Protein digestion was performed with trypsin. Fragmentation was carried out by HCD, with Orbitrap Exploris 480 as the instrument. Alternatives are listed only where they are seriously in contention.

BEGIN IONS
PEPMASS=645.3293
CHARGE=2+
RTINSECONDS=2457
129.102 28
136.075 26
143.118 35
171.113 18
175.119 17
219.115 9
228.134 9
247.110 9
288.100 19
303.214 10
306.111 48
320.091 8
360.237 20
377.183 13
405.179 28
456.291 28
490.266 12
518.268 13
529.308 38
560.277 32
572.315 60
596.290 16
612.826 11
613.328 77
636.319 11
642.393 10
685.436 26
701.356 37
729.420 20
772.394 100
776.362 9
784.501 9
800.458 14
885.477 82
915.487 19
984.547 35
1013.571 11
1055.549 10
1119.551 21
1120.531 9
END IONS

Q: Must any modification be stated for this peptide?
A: The answer is yes: oxidation on M3.

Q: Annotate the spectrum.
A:
mz,ion
129.102,y1-H2O
219.115,int. M[Oxidation]V-CO
247.110,int. M[Oxidation]V
288.100,b3-H2O
303.214,y2
306.111,b3
360.237,y3
377.183,a4
405.179,b4
490.266,a5
518.268,b5
572.315,y5
613.328,prec-CH4SO++
636.319,prec-H2O++
701.356,y6
772.394,y7
885.477,y8
984.547,y9

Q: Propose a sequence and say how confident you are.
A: {"GTM[Oxidation]VLAEPDGRK": "near certain, 99%"}

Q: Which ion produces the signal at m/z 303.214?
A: The peak at m/z 303.214 belongs to y2, i.e. the last 2 residues (RK), charge 1+.

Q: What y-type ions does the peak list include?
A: y2, y3, y5, y6, y7, y8 and y9.

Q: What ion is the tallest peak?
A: The peak at m/z 772.394 comes from y7, that is, the last 7 residues (AEPDGRK), charge 1+.